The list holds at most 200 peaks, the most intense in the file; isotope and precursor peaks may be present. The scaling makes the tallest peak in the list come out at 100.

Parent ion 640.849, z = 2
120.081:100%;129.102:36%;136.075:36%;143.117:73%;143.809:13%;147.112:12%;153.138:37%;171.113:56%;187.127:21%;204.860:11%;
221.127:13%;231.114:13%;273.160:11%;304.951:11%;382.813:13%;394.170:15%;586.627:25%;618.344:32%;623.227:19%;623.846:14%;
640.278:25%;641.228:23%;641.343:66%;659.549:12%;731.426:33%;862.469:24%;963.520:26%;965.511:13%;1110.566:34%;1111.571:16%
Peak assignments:
m/z 120.081: immonium F
m/z 143.117: a2
m/z 171.113: b2
m/z 129.102: y1-H2O
m/z 731.426: y6
m/z 618.344: y5
m/z 963.520: y8
m/z 862.469: y7
m/z 147.112: y1
Hits:
#1 AVFTMITEQLK (99%)
Elemental formula: C58H97N13O17S
Share of listed intensity explained: 47%
Bond coverage: 6 of 10
From protein: Nardilysin (NRDC, O43847)
Position in protein: 789-799
Residues the ladder does not order: A1-V2, T7-L10

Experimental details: Species: Homo sapiens. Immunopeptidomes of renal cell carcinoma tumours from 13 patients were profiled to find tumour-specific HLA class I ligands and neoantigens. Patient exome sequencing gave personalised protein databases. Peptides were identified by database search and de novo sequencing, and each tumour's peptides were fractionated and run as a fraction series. Protease treatment was omitted before the peptides were measured. MS instrument: Q Exactive HF.